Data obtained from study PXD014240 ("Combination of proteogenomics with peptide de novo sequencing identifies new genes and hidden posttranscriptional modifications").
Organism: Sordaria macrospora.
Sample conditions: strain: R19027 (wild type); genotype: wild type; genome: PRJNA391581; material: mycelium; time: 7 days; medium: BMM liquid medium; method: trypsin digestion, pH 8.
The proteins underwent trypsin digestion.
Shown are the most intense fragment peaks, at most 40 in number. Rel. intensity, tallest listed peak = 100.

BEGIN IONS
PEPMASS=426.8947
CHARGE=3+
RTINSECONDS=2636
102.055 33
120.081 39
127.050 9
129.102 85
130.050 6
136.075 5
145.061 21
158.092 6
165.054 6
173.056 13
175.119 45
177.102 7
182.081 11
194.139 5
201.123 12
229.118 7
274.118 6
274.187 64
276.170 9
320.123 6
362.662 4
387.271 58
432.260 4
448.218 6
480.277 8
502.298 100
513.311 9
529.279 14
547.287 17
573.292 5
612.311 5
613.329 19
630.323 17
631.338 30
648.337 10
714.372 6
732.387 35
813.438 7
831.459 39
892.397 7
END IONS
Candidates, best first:
1. DGFKVTEDLVR	0.99
Modifications: none
Molecular formula: C56H91N15O19
Mass error: +0.6 ppm
Bond coverage: 9 of 10
Protein's organism: Sordaria macrospora
Measured neutral mass: 1277.662 Da
Ion assignments: 102.055 = imm E, 120.081 = imm F, 145.061 = a2+, 158.092 = y1-NH3+, 173.056 = b2+, 175.119 = y1+, 194.139 = y3++, 201.123 = internal VT, 229.118 = internal DL, 274.187 = y2+, 276.170 = internal FK, 320.123 = b3+, 387.271 = y3+, 432.260 = internal GFKV, 448.218 = b4+, 480.277 = y8++, 502.298 = y4+, 529.279 = b5-H2O+, 547.287 = b5+, 613.329 = y5-H2O+, 630.323 = b6-H2O+, 631.338 = y5+, 648.337 = b6+, 714.372 = y6-H2O+, 732.387 = y6+, 813.438 = y7-H2O+, 831.459 = y7+, 892.397 = b8+